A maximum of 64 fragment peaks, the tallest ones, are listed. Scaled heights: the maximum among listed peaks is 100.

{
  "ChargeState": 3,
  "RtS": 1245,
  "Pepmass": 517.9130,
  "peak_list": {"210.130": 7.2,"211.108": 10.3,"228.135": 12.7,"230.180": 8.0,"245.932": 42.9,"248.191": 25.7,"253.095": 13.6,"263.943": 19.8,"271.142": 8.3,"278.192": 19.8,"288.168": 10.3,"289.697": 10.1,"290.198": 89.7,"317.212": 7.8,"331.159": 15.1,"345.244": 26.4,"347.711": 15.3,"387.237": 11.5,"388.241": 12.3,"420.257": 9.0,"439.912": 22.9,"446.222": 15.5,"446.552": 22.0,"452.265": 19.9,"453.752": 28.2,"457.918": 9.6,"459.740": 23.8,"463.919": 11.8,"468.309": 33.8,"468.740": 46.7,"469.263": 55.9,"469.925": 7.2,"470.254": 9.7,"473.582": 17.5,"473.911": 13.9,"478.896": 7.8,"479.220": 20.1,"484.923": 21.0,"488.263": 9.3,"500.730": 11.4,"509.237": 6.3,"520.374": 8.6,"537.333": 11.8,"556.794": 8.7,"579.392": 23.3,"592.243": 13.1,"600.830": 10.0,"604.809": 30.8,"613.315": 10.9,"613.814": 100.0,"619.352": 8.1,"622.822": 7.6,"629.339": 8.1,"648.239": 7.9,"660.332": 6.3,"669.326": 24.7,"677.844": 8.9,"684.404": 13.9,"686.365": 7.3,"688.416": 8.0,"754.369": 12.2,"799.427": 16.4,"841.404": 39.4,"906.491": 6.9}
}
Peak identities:
y11-H3PO4++ 613.814
y4++ 290.198
y7++ 453.752
y4 579.392
y5++ 347.711
b2 228.135
b2-NH3 211.108
y8-H3PO4++ 488.263
y12-H3PO4++ 677.844
y9-H3PO4++ 556.794
y7 906.491
Putative IDs:
1. VQGGHS(+79.97)PDDHR(+6.02)VR(+6.02) [0.99]
Monoisotopic mass: 1550.7142 Da; Bonds covered: 4 of 12; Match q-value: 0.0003; Protein match: BCLAF1 and THRAP3 family member 3 (BCLAF3, A2AJT9); Residues: 134-146; Organism: Homo sapiens

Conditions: The sample analysed here came from Homo sapiens. The sample: strain: Jurkat (CD22BBz CAR clone) co-incubated with NALM6; material: cells; time: 15 min co-incubation; extract: phosphopeptides (TiO2 and Fe-NTA enrichment); fraction: high pH fraction 11. Cleavage enzyme: trypsin. Precursors were fragmented using HCD; instrument: Q Exactive HF-X.